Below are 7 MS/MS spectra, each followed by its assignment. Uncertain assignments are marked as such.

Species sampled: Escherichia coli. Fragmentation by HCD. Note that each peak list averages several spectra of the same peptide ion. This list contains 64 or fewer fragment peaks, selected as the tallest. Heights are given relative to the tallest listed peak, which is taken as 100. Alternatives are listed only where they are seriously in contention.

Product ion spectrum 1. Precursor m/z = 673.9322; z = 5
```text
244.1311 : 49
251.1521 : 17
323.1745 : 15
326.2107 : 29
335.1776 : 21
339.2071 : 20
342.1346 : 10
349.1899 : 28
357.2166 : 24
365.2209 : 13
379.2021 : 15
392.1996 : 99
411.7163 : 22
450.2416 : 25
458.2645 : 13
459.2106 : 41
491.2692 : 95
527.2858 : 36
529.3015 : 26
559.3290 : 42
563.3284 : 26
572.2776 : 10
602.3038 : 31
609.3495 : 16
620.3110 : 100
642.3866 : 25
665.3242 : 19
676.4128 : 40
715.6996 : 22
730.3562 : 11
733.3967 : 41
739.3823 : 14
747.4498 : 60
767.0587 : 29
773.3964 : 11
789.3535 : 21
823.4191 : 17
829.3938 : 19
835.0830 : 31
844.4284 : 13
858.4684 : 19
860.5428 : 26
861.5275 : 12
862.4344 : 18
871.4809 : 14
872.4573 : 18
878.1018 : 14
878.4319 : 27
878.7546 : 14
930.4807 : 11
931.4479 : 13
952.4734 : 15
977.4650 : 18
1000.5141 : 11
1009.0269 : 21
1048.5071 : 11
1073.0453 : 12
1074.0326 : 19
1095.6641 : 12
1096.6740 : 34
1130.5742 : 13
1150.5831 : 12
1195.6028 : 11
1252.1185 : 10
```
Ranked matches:
1. DKLTAITDWTAEN(deam)VHHAIQATADELEVGMGK (confidence 50%)
2. DKLTAITDWTAENVHHAIQ(deam)ATADELEVGMGK (confidence 40%)
The site of the modification is ambiguous.
Ion assignments for the first candidate:
m/z 244.13: b2
m/z 335.18: y3
m/z 339.21: b3-H2O
m/z 357.22: b3
m/z 392.20: y4
m/z 458.26: b4
m/z 491.27: y5
m/z 529.30: b5
m/z 602.30: y6-H2O
m/z 620.31: y6
m/z 642.39: b6
m/z 733.40: y7
m/z 773.40: b21 3+
m/z 844.43: y8-H2O
m/z 858.47: b8
m/z 862.43: y8
m/z 878.43: b24 3+
m/z 878.75: b24 3+ 13C
m/z 977.47: y9
m/z 1000.51: b18-H2O 2+
m/z 1048.51: y10
m/z 1150.58: b21-H2O 2+

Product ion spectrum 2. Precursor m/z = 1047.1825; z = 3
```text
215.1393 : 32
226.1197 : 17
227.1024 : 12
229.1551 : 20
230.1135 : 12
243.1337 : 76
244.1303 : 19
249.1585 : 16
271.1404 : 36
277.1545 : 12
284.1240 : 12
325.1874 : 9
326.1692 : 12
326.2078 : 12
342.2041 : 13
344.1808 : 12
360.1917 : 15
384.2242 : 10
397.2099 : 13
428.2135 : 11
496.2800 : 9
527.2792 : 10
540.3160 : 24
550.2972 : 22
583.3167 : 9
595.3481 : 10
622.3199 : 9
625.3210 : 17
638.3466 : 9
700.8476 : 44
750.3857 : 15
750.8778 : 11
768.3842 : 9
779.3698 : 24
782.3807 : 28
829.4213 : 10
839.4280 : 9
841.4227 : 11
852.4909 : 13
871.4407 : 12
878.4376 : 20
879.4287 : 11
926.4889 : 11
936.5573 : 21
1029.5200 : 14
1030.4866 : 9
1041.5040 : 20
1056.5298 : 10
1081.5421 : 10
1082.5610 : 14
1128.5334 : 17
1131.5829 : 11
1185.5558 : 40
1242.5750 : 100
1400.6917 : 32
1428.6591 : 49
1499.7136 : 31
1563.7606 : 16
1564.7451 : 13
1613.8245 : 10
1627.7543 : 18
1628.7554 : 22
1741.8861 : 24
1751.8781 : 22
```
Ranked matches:
1. AQALGVSINDIN(deam)TTLGAAWGGSYVNDFIDR (confidence 55%)
2. AQALGVSIN(deam)DINTTLGAAWGGSYVNDFIDR (confidence 35%)
The site of the modification is ambiguous.
Ion assignments for the first candidate:
m/z 226.12: int(GVS-H2O)
m/z 244.13: int(GVS)
m/z 271.14: b3
m/z 384.22: b4
m/z 540.32: b6
m/z 550.30: y4
m/z 779.37: y6
m/z 878.44: y7
m/z 879.43: y7 13C
m/z 1041.50: y8
m/z 1128.53: y9
m/z 1185.56: y10
m/z 1242.58: y11
m/z 1428.66: y12
m/z 1627.75: y15
m/z 1628.76: y15 13C

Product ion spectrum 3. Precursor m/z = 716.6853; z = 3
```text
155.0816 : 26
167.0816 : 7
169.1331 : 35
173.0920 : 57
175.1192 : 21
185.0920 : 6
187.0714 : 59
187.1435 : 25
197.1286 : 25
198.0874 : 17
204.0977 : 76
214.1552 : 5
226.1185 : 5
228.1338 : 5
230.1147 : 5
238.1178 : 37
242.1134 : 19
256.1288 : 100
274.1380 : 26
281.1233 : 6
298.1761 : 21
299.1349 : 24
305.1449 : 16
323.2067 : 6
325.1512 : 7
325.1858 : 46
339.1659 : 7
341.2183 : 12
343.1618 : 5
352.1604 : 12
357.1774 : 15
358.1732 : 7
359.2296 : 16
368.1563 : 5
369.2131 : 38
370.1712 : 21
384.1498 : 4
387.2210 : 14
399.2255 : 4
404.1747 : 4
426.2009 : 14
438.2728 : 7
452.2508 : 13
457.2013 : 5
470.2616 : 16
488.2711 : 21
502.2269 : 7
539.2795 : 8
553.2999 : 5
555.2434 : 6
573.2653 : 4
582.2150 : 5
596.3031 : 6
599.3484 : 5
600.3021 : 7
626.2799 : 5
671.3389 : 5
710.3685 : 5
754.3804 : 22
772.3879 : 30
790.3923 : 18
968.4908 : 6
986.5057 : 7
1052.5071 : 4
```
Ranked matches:
1. ATTITSGGTPVQIDNTAGSATAN (confidence 90%)
Modified residues: none
Calculated mass: 2147.0342 Da
Residues the ladder does not order: A1-T2, S6-T9, P10-V11, Q12-A20, A22-N23
Ion assignments:
m/z 155.08: b2-H2O
m/z 169.13: int(PV-CO)
m/z 173.09: b2
m/z 187.07: y2-NH3
m/z 197.13: int(PV)
m/z 204.10: y2
m/z 228.13: int(VQ)
m/z 230.11: int(TAG)
m/z 256.13: b3-H2O
m/z 274.14: b3
m/z 298.18: int(TPV)
m/z 305.14: y3
m/z 325.19: int(PVQ)
m/z 341.22: int(VQI)
m/z 343.16: int(IDN)
m/z 357.18: int(QID)
m/z 358.17: y4-H2O
m/z 359.23: a4
m/z 369.21: b4-H2O
m/z 387.22: b4
m/z 438.27: int(PVQI)
m/z 470.26: b5-H2O
m/z 488.27: b5
m/z 502.23: y6-H2O
m/z 553.30: int(PVQID)
m/z 573.27: y7-H2O
m/z 671.34: b8-H2O
m/z 772.39: b9-H2O
m/z 790.39: b9
m/z 986.51: b11

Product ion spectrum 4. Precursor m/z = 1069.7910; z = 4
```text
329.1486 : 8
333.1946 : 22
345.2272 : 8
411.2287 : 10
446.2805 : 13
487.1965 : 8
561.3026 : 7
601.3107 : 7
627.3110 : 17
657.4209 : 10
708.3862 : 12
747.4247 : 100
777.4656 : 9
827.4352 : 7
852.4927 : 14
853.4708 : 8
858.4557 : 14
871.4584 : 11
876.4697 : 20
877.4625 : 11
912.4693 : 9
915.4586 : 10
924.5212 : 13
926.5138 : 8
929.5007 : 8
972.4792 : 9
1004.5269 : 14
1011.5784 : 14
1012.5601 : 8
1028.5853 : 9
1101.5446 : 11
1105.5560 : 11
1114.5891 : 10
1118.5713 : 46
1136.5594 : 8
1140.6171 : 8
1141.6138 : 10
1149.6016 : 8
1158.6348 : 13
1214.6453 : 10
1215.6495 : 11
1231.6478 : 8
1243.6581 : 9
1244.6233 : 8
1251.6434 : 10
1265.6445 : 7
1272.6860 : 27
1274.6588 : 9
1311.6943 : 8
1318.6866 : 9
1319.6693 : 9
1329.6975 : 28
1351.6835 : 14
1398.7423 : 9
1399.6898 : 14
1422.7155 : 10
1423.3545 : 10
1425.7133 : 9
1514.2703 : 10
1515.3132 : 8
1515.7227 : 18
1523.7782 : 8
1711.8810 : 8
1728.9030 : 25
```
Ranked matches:
1. ATLLQLHFSFN(deam)GPFGDTMAEQLKPLAESINQEPGFLWK (confidence 60%)
2. ATLLQLHFSFNGPFGDTMAEQ(deam)LKPLAESINQEPGFLWK (confidence 20%)
3. ATLLQLHFSFNGPFGDTMAEQLKPLAESIN(deam)QEPGFLWK (confidence 10%)
The site of the modification is ambiguous.
Ion assignments for the first candidate:
m/z 329.15: int(AEQ)
m/z 333.19: y2
m/z 411.23: int(PLAE)
m/z 446.28: y3
m/z 601.31: int(PGFLW)
m/z 747.42: y6
m/z 777.47: b7
m/z 858.46: y7-H2O
m/z 876.47: y7
m/z 877.46: y7 13C
m/z 915.46: b17-H2O 2+
m/z 1004.53: y8
m/z 1011.58: b9
m/z 1101.54: y9-NH3
m/z 1118.57: y9
m/z 1140.62: b10-H2O
m/z 1141.61: b10-NH3
m/z 1149.60: y20 2+
m/z 1158.63: b10
m/z 1231.65: y10
m/z 1265.64: y22 2+
m/z 1318.69: y11
m/z 1319.67: y11 13C
m/z 1351.68: y24 2+
m/z 1514.27: b28-H2O 2+
m/z 1711.88: y15-NH3
m/z 1728.90: y15

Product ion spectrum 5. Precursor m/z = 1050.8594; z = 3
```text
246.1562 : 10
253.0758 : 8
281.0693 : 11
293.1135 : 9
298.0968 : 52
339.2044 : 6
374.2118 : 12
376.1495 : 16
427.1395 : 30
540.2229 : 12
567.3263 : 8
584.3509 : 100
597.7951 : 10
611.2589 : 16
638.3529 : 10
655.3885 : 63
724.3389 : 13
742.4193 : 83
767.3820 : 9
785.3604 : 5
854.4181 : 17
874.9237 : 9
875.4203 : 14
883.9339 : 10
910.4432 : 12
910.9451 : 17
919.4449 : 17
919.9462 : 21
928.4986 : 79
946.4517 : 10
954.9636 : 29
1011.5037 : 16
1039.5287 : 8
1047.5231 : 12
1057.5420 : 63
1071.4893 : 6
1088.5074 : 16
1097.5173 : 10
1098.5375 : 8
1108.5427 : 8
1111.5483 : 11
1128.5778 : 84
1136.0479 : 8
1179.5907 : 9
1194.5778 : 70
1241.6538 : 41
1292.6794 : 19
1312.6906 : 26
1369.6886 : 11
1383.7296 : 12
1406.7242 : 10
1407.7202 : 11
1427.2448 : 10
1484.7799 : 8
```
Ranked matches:
1. C(cam)HELALLRDALN(deam)SGDTAALAEWSAPIQAR (confidence 99%)
Modified residues: carbamidomethylation on C1 and deamidation on N12
Calculated mass: 3149.5564 Da
Residues the ladder does not order: C1-H2, L7-D9, S13-D15, P25-I26, A28-R29
Ion assignments:
m/z 246.16: y2
m/z 298.10: b2
m/z 339.20: int(PIQ)
m/z 374.21: y3
m/z 427.14: b3
m/z 540.22: b4
m/z 567.33: y5-NH3
m/z 584.35: y5
m/z 611.26: b5
m/z 638.35: y6-NH3
m/z 655.39: y6
m/z 724.34: b6
m/z 742.42: y7
m/z 767.38: b14-H2O 2+
m/z 875.42: b16-H2O 2+
m/z 910.95: b17-H2O 2+
m/z 919.95: b17 2+
m/z 928.50: y8
m/z 946.45: b18-H2O 2+
m/z 1039.53: y9-H2O
m/z 1047.52: b20 2+
m/z 1057.54: y9
m/z 1108.54: b9
m/z 1111.55: y10-NH3
m/z 1128.58: y10
m/z 1179.59: b10
m/z 1241.65: y11
m/z 1292.68: b11
m/z 1312.69: y12
m/z 1383.73: y13
m/z 1407.72: b12
m/z 1427.24: y27 2+
m/z 1484.78: y14

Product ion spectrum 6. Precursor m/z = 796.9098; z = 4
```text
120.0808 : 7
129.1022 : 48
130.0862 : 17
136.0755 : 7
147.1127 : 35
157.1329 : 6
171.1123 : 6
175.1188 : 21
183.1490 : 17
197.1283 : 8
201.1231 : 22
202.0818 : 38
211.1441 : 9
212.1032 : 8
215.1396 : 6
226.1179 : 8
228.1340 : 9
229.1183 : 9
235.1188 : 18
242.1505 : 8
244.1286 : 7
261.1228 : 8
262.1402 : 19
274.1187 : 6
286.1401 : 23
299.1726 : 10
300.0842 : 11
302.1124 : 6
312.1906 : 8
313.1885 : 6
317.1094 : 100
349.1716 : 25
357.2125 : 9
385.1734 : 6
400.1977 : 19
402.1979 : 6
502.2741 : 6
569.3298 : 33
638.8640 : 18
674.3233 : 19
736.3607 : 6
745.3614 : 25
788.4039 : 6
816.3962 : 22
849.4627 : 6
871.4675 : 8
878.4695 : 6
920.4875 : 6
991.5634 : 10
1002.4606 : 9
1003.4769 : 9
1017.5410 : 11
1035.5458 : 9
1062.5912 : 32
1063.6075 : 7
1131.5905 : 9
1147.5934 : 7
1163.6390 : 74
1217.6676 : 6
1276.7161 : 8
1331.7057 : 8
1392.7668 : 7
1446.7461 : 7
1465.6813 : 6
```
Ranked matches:
1. AQQFYDYRILHRSN(deam)DITALRPYLSDK (confidence 90%)
Modified residues: deamidation on N14
Calculated mass: 3183.6101 Da
Residues the ladder does not order: A1-D15, R20-L23
Ion assignments:
m/z 120.08: Imm-F
m/z 129.10: y1-H2O
m/z 130.09: y1-NH3
m/z 136.08: Imm-Y
m/z 147.11: y1
m/z 244.13: y2-H2O
m/z 262.14: y2
m/z 349.17: y3
m/z 638.86: y11 2+
m/z 788.40: y14-H2O 2+
m/z 878.47: y7
m/z 991.56: y8
m/z 1062.59: y9
m/z 1063.61: y9 13C
m/z 1163.64: y10
m/z 1276.72: y11

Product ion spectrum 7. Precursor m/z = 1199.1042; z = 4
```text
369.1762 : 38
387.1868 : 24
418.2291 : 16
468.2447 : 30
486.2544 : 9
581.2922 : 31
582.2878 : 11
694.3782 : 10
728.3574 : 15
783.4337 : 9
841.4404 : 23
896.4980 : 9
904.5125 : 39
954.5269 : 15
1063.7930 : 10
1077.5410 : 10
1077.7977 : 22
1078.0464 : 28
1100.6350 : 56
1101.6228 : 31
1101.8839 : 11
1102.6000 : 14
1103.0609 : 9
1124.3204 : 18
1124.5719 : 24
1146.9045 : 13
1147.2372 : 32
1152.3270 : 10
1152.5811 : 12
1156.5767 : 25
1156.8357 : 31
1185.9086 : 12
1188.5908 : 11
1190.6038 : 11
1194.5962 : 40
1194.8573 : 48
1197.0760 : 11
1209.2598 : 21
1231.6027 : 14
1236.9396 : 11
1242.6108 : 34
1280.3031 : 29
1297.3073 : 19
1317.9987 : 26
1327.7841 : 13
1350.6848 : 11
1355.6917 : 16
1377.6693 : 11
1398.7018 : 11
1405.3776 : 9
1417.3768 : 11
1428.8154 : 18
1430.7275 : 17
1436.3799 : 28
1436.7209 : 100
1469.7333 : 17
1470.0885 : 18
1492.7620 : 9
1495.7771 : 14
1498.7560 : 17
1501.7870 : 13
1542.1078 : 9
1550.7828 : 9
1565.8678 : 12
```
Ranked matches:
1. AVESVGGQLLITADHGN(deam)AEQMRDPATGQAHTAHTNLPVPLIYVGDK (confidence 85%)
Modified residues: deamidation on N17
Calculated mass: 4792.3879 Da
Residues the ladder does not order: A1-V2, I11-T12, A13-D14, H15-A32, T34-L36, P37-V38, P39-L40, V43-K46
Ion assignments:
m/z 369.18: b4-H2O
m/z 387.19: b4
m/z 418.23: y4
m/z 468.24: b5-H2O
m/z 486.25: b5
m/z 581.29: y5
m/z 582.29: b7-H2O
m/z 694.38: y6
m/z 728.36: b8
m/z 783.43: y14 2+
m/z 841.44: b9
m/z 904.51: y8
m/z 954.53: b10
m/z 1100.64: y10
m/z 1101.62: y10 13C
m/z 1124.32: y43 4+
m/z 1124.57: y43 4+ 13C
m/z 1147.24: y32 3+
m/z 1156.58: y44 4+
m/z 1156.84: y44 4+ 13C
m/z 1194.60: prec-H2O 4+
m/z 1194.86: prec-NH3 4+
m/z 1209.26: y34 3+
m/z 1297.31: b38 3+
m/z 1398.70: y39 3+
m/z 1428.82: y13
m/z 1436.72: y41 3+
m/z 1469.73: y42 3+
m/z 1470.09: y42 3+ 13C
m/z 1498.76: y43 3+
m/z 1565.87: y14